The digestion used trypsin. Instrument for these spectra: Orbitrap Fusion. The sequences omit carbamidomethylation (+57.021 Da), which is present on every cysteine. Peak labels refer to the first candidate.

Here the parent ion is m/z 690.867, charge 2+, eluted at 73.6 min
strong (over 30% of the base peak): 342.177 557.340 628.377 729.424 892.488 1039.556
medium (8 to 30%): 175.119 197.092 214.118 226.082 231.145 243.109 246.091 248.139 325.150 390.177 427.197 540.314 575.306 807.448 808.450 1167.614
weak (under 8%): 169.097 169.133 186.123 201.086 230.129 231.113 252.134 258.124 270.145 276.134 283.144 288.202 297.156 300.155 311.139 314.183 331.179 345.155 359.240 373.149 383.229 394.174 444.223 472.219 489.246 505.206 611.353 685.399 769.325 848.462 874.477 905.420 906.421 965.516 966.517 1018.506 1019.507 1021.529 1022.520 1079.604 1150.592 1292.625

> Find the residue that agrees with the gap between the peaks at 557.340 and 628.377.
Subtraction gives 71.037, which matches the residue mass of alanine (A) (71.037).

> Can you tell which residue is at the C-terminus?
Arginine (R).

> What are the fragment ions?
892.49 = y8 | 729.42 = y7 | 1039.56 = y9 | 557.34 = y5 | 628.38 = y6 | 342.18 = b3 | 214.12 = b2 | 243.11 = int NQ | 175.12 = y1 | 1167.61 = y10 | 325.15 = b3-NH3 | 390.18 = int NQF | 248.14 = int QF-CO | 540.31 = y5-NH3 | 575.31 = y10-H2O++ | 197.09 = b2-NH3 | 1150.59 = y10-NH3 | 276.13 = int QF | 169.10 = int AP | 489.25 = b4 | 1022.52 = y9-NH3 | 270.15 = int TAP | 874.48 = y8-H2O | 186.12 = a2 | 311.14 = int FY | 283.14 = int FY-CO | 472.22 = b4-NH3 | 252.13 = int TAP-H2O | 288.20 = y2 | 383.23 = int PTAI | 359.24 = y3 | 611.35 = y6-NH3 | 314.18 = a3

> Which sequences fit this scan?
VNQFYTAPTAIR - 99%

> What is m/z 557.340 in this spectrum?
At m/z 557.340 the ion is y5, which denotes the last 5 residues (PTAIR), charge 1+.

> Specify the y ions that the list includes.
y1, y2, y3, y5, y6, y7, y8, y9 and y10.